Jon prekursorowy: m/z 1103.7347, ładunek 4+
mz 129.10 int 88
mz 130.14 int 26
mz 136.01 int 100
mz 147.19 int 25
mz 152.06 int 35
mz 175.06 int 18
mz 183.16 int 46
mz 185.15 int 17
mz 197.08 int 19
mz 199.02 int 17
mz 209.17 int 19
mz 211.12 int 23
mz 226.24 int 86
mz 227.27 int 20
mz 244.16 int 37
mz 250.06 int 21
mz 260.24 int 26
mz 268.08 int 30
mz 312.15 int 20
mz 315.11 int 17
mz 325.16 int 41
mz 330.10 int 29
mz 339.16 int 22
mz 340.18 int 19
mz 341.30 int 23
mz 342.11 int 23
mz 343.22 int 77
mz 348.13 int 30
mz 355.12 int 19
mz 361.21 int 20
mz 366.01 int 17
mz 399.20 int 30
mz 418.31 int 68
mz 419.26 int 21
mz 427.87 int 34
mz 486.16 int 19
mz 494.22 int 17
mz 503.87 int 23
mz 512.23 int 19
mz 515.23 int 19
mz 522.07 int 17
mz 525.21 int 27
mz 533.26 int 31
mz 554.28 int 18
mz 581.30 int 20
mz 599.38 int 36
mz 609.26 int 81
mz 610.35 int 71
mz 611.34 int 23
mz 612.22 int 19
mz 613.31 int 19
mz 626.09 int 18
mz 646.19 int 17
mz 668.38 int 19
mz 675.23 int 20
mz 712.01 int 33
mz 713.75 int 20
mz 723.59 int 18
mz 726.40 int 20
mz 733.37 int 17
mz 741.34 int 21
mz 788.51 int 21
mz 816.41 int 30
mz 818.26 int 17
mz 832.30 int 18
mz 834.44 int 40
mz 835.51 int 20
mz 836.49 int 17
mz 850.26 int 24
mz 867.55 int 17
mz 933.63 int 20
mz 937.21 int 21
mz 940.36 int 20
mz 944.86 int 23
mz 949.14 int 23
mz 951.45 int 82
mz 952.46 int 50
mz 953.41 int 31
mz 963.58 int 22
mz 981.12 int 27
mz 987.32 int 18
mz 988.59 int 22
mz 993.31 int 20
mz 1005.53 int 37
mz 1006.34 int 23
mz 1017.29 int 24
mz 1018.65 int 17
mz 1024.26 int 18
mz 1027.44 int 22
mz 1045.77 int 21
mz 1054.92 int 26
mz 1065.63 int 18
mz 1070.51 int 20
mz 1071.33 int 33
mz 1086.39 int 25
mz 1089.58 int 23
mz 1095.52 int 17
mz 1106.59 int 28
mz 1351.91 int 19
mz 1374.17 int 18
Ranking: unidentified
Measured neutral mass: 4410.910 Da

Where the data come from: The sample originates from Mus musculus. Tandem mass spectra were obtained on Orbitrap Fusion Lumos. Low-resolution MS/MS; allow 0.5 m/z on fragment masses.